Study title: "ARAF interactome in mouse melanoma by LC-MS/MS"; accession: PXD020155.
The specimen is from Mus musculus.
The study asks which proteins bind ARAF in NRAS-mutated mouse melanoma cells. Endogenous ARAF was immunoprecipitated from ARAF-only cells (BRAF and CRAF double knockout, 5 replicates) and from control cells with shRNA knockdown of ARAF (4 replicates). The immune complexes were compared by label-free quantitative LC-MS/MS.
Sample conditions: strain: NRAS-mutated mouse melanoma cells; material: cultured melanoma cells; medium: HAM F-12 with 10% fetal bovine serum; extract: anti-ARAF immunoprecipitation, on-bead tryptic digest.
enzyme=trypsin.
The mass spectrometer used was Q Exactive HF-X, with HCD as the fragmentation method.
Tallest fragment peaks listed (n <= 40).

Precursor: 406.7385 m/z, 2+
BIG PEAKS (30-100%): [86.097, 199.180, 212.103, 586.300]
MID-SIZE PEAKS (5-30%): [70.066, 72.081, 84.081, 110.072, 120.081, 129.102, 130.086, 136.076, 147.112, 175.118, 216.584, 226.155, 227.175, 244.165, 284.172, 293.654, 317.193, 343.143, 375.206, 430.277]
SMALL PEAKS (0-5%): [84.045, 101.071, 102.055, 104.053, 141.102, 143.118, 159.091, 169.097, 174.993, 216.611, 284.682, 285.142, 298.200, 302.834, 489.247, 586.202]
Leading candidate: LLPNMPK, very high, 99%
Calculated monoisotopic mass: 811.4626 Da; Error: -0.2 ppm; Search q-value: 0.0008; Neutral mass: 811.462 Da
Peak assignments:
70.066 → P immonium
84.081 → K-NH3 immonium
86.097 → L/I immonium
104.053 → M immonium
129.102 → y1-H2O+
130.086 → y1-NH3+
147.112 → y1+
199.180 → a2+
212.103 → internal PN
226.155 → y2-H2O+
227.175 → b2+
244.165 → y2+
285.142 → y5-NH3++
293.654 → y5++
343.143 → internal PNM
375.206 → y3+
489.247 → y4+
586.300 → y5+